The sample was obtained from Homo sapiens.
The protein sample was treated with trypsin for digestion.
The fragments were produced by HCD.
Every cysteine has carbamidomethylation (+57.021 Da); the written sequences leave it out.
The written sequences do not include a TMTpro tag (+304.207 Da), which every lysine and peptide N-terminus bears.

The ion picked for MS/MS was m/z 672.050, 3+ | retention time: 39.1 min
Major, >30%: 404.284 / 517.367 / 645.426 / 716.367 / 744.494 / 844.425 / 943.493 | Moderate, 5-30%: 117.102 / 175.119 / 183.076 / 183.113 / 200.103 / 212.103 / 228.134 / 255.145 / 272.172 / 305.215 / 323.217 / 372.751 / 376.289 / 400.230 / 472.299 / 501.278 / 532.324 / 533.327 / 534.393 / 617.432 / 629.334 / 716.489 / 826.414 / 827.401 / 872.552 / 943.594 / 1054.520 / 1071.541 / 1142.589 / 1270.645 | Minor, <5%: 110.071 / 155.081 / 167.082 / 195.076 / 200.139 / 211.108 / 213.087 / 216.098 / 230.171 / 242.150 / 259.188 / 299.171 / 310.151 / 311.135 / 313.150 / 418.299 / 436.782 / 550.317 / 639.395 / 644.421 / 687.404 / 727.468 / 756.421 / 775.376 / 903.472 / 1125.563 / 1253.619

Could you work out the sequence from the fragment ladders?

Since the precursor at m/z 672.050 has charge 3+, its neutral mass is 2013.128 Da.

y-ion ladder, read starting at the C-terminus, from H2O plus a proton (19.018):
y1 175.119: +156.101 = R
y2 272.172: +97.053 = P
y3 400.230: +128.058 = Q
y4 501.278: +101.048 = T
y5 629.334: +128.056 = Q
y6 716.367: +87.033 = S
y7 844.425: +128.058 = Q
y8 943.493: +99.068 = V
y10 1142.589: +199.096 = a gap that could be A + Q
y11 1270.645: +128.056 = Q
Delta (MH+ - last y): 743.49 = a gap, not read here

b ladder (N-terminus first), start = proton (1.007):
b1 404.284: +403.277 = V with the terminal +304.21
b2 517.367: +113.083 = L/I
b3 645.426: +128.059 = Q
b4 744.494: +99.068 = V
b5 872.552: +128.058 = Q
b6 943.594: +71.042 = A

The complement of y 943.493 lies 128.06 from b 943.594: Q

For the matched peptide, VLQVQAQVQSQTQPR, the calculated mass is 2013.129 Da. Note that the steps do not separate L from I.

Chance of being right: 99%
Annotation:
175.119  y1
200.103  int QA
200.139  int QV-28
216.098  int QS
228.134  int QV
242.150  int LQ
255.145  y2-17
272.172  y2
299.171  int VQA
305.215  intact tag
376.289  a1
400.230  y3
404.284  b1
501.278  y4
517.367  b2
617.432  a3
629.334  y5
645.426  b3
716.367  y6
727.468  b4-17
744.494  b4
826.414  y7-18
827.401  y7-17
844.425  y7
872.552  b5
943.493  y8
943.594  b6
1054.520  y9-17
1125.563  y10-17
1142.589  y10
1253.619  y11-17
1270.645  y11